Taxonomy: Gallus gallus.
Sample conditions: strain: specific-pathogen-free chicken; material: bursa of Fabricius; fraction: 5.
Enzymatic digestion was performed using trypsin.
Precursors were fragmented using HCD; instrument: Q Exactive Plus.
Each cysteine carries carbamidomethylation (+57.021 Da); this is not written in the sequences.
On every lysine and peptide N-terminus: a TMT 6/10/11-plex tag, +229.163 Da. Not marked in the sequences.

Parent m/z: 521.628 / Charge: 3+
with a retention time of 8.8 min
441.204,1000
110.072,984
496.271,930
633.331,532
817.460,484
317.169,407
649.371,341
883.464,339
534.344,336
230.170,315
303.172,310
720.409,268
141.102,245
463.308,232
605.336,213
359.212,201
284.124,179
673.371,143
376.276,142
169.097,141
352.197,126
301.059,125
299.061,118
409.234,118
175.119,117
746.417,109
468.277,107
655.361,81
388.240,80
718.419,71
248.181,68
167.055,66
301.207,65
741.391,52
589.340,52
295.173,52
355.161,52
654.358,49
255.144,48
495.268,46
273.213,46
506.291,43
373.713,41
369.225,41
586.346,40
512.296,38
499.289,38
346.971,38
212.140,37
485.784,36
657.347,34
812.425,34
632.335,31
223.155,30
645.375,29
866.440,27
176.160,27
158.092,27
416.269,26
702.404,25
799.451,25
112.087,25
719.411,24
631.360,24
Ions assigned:
110.072: imm. H
141.102: int. PA-CO
169.097: int. PA
223.155: y2-H2O^2
230.170: whole tag
284.124: int. PAD
317.169: b3^2
352.197: y5-NH3^2
355.161: int. PADA
359.212: b1
373.713: b4^2
376.276: y1
409.234: y6^2
463.308: y2
468.277: a2
496.271: b2
534.344: y3
605.336: a3
631.360: y4-H2O
633.331: b3
649.371: y4
702.404: y5-H2O
718.419: a4
720.409: y5
746.417: b4
799.451: y6-H2O
817.460: y6
Possible peptides: {"EHHIPADASK": "99%"}
Chemical formula: C63[13C]8H113N17[15N]2O20; Theoretical neutral mass: 1561.8618 Da; Matched intensity: 66%; Bonds covered: 9 of 9; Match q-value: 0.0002; Protein: protein-histidine N-methyltransferase (METTL18, A0A8V0YH60); Residues: 49-58; Protein's organism: Gallus gallus; Precursor neutral mass: 1561.862 Da; Order not shown by the fragments: none